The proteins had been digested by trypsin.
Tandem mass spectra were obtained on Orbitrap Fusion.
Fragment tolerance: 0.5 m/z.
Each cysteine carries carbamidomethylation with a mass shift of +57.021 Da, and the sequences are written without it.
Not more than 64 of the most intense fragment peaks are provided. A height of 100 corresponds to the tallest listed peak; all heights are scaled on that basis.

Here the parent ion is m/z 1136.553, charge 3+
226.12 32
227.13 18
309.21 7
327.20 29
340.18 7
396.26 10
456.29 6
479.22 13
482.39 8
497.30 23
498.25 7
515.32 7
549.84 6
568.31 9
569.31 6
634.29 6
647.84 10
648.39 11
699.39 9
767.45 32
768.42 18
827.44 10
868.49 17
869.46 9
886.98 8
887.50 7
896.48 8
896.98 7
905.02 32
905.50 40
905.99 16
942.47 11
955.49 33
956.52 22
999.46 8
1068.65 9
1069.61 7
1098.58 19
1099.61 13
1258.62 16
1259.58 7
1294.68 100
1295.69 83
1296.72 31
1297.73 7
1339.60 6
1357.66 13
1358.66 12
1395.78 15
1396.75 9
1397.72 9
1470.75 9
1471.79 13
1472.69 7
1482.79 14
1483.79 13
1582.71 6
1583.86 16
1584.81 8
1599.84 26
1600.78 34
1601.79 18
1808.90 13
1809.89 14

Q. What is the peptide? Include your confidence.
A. CGPGTILQDGVCVLEPQTSTPEISTPTSTSFK [0.99]

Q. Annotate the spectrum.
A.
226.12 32 n/a
227.13 18 n/a
309.21 7 n/a
327.20 29 n/a
340.18 7 n/a
396.26 10 n/a
456.29 6 n/a
479.22 13 n/a
482.39 8 y4
497.30 23 n/a
498.25 7 n/a
515.32 7 n/a
549.84 6 b11^2
568.31 9 b6-H2O
569.31 6 n/a
634.29 6 n/a
647.84 10 y12^2
648.39 11 n/a
699.39 9 b7
767.45 32 y7
768.42 18 y7+i
827.44 10 b8
868.49 17 y8
869.46 9 y8+i
886.98 8 n/a
887.50 7 n/a
896.48 8 n/a
896.98 7 n/a
905.02 32 y17^2
905.50 40 n/a
905.99 16 n/a
942.47 11 b9
955.49 33 y9
956.52 22 y9+i
999.46 8 b10
1068.65 9 y10
1069.61 7 n/a
1098.58 19 b11
1099.61 13 b11+i
1258.62 16 b12
1259.58 7 b12+i
1294.68 100 y12
1295.69 83 y12+i
1296.72 31 n/a
1297.73 7 n/a
1339.60 6 b13-H2O
1357.66 13 b13
1358.66 12 b13+i
1395.78 15 y13
1396.75 9 y13+i
1397.72 9 n/a
1470.75 9 b14
1471.79 13 n/a
1472.69 7 n/a
1482.79 14 y14
1483.79 13 y14+i
1582.71 6 b15-NH3
1583.86 16 y15
1584.81 8 y15+i
1599.84 26 b15
1600.78 34 n/a
1601.79 18 n/a
1808.90 13 y17
1809.89 14 y17+i

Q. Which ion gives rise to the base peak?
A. You are looking at y12 at m/z 1294.68, which corresponds to the last 12 residues (PEISTPTSTSFK), charge 1+.

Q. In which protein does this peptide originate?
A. Uncharacterized protein (Nmar_1257, A9A1H4), residues 231 to 262.

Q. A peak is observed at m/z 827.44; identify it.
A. Ion: b8. m/z: 827.44. Corresponds to the first 8 residues (CGPGTILQ), charge 1+.